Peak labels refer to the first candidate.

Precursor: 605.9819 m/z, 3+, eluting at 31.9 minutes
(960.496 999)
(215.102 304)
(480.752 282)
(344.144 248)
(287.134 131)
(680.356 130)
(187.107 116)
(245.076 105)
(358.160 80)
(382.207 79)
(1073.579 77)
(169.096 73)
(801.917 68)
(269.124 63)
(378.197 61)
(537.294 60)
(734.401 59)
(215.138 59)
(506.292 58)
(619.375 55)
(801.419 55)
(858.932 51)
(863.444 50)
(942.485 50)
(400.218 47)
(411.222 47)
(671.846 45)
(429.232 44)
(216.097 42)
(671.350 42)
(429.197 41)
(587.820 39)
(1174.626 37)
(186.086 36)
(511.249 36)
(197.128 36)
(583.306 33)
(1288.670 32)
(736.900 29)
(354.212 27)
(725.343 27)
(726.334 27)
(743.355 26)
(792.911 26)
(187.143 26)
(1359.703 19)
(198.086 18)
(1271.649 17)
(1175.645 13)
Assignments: y4 378.197 | y5 506.292 | y6 619.375 | y7 734.401 | y8 863.444 | y9 960.496 | y9^2+ 480.752 | y10 1073.579 | y10^2+ 537.294 | y11 1174.626 | y11^2+ 587.820 | y12 1288.670 | y13 1359.703 | y13^2+ 680.356 | y14^2+ 736.900 | y15^2+ 801.419 | y16^2+ 858.932 | b2 215.102 | b3 344.144 | b7 743.355 | y9-H2O 942.485 | y12-NH3 1271.649 | y13-H2O^2+ 671.350 | y13-NH3^2+ 671.846 | y15-NH3^2+ 792.911 | b7-H2O 725.343 | b7-NH3 726.334 | a2 187.107 | int. AN 186.086 | int. TL-CO 187.143 | int. TL-H2O 197.128 | int. NT-H2O 198.086 | int. TL 215.138 | int. NT 216.097 | int. DE 245.076 | int. ANT-H2O 269.124 | int. ANT 287.134 | int. DEI 358.160 | int. IANT 400.218 | int. DEIA 429.197 | int. PEDIK 583.306 | y15^2+ 13C 801.917
Proposed peptides:
#1 VDEIANTLPEDIKSSGK (0.99)
Modified residues: none
Precursor error: -1.3 ppm
Source protein: ABC-type amino acid transport system, secreted component (MSMEG_3235, A0QXB0)
Location: 41-57
Organism: Mycolicibacterium smegmatis
Stretches of unproven order: S14-K17

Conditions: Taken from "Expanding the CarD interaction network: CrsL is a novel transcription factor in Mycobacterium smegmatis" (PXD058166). Source species: Mycolicibacterium smegmatis. Conditions of this sample: material: cells; genotype: wild type (untagged); time: stationary phase (24 h); medium: Middlebrook 7H9 with 0.2% glycerol and 0.05% Tween 80; extract: anti-FLAG immunoprecipitation eluate. Cleavage enzyme: trypsin. Precursors were fragmented using HCD; instrument: Orbitrap Fusion Lumos.